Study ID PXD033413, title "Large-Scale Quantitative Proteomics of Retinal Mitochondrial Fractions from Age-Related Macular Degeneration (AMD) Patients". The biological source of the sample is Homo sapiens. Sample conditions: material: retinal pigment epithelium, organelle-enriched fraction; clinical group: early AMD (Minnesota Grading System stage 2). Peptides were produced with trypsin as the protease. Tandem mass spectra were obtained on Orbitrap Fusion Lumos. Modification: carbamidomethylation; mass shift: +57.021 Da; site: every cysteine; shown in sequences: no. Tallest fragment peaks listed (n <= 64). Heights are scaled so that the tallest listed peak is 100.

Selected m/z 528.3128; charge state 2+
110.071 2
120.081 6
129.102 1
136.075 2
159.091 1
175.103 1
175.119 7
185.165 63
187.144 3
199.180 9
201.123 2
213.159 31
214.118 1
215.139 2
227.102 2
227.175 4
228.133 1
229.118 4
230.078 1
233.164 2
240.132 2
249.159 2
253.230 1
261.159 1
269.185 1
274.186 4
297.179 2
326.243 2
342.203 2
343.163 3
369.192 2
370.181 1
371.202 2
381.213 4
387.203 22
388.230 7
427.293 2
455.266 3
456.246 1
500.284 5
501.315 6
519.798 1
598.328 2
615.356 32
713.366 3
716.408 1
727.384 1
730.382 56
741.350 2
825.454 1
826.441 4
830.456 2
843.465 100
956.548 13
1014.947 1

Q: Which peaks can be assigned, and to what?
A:
175.119,y1
274.186,y2
388.230,y3
501.315,y4
615.356,y5
730.382,y6
843.465,y7
956.548,y8
213.159,b2
326.243,b3
371.202,y3-17
598.328,y5-17
825.454,y7-18
826.441,y7-17
185.165,a2
519.798,precursor-17(2+)
199.180,int. LL-28
201.123,int. LD-28
214.118,int. NV
227.175,int. LL
228.133,int. NL
229.118,int. LD
230.078,int. DN
342.203,int. LLD
343.163,int. LDN
456.246,int. LLDN

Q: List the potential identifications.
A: VLLDNLNVR, probability 0.99

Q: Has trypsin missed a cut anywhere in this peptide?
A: No missed sites.

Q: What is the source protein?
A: Dolichyl-diphosphooligosaccharide--protein glycosyltransferase 48 kDa subunit (DDOST, P39656), residues 49 to 57.

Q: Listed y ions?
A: y1, y2, y3, y4, y5, y6, y7 and y8.